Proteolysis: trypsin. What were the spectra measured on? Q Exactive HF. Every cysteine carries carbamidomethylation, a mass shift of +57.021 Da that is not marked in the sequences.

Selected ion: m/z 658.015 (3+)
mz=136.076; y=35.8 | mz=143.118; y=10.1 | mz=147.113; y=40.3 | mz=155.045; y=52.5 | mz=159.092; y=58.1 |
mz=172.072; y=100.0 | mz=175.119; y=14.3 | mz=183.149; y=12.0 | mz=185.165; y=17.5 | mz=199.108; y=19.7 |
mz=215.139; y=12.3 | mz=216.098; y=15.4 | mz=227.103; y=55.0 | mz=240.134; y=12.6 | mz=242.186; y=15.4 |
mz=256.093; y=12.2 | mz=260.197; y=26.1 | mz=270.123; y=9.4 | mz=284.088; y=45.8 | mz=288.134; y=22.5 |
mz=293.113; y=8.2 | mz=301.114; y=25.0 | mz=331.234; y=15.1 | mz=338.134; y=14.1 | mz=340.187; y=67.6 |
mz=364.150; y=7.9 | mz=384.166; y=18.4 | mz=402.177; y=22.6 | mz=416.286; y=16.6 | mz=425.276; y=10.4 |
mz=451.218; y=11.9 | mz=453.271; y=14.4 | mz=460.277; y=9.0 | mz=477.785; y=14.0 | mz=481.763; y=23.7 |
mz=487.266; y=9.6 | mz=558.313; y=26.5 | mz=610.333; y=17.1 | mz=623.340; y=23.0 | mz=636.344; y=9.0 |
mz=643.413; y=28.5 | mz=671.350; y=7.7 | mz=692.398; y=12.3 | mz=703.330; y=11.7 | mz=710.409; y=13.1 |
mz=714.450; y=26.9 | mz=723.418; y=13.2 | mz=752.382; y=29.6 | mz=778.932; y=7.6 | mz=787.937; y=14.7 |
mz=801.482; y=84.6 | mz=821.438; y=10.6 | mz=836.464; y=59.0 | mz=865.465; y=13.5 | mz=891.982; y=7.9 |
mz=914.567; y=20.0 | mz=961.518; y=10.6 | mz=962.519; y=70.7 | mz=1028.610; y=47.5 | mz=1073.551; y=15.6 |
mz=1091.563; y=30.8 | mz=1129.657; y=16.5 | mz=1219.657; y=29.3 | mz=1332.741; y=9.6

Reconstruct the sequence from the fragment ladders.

The 3+ precursor ion, m/z 658.015, has neutral mass 1971.023 Da.

For the y series, read from the C-terminus and start from water plus a proton (19.018):
y1 147.113: +128.095 = K
y2 260.197: +113.084 = L/I
y3 331.234: +71.037 = A
y4 460.277: +129.043 = E
y5 623.340: +163.063 = Y
y6 752.382: +129.042 = E
y7 865.465: +113.083 = L/I
y8 962.519: +97.054 = P
y9 1091.563: +129.044 = E
y10 1219.657: +128.094 = K
y11 1332.741: +113.084 = L/I
Delta mass, final y ion to intact peptide (MH+): 639.29 = a gap that this step does not resolve

Reading the b ions from the N-terminus, with a proton (1.007) as the start:
b2 172.072: +171.065 = a gap (could be G + N, in either order)
b3 301.114: +129.042 = E

The complement of y 1332.741 lies 339.18 from b 301.114: a gap that this step does not resolve

These steps get as far as [171.065]E[339.18]LKEPLEYEALK, leaving the gaps open. L stands for leucine or isoleucine, which have the same mass.

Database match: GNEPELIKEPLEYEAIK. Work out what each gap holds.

171.065 Da is GN, whose residues add up to 171.064.
339.18 Da is PEL, whose residues add up to 339.179.
Calculated mass 1971.020 Da; observed 1971.023 Da.

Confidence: 99%
Assigned peaks: Y immonium (136.076) | y1 (147.113) | b2-NH3 (155.045) | b2 (172.072) | internal-EP-CO (199.108) | internal-EP (227.103) | y2-H2O (242.186) | y2 (260.197) | b3-NH3 (284.088) | internal-EY (293.113) | b3 (301.114) | y3 (331.234) | internal-PEL (340.187) | internal-YEA (364.150) | internal-PELI (453.271) | y4 (460.277) | y8²⁺ (481.763) | y10²⁺ (610.333) | y5 (623.340) | internal-PLEYEA (703.330) | internal-PELIKE (710.409) | y12²⁺ (723.418) | y6 (752.382) | y13-H2O²⁺ (778.932) | y13²⁺ (787.937) | y14²⁺ (836.464) | y7 (865.465) | y15-H2O²⁺ (891.982) | y8 (962.519) | y9-H2O (1073.551) | y9 (1091.563) | y10 (1219.657) | y11 (1332.741)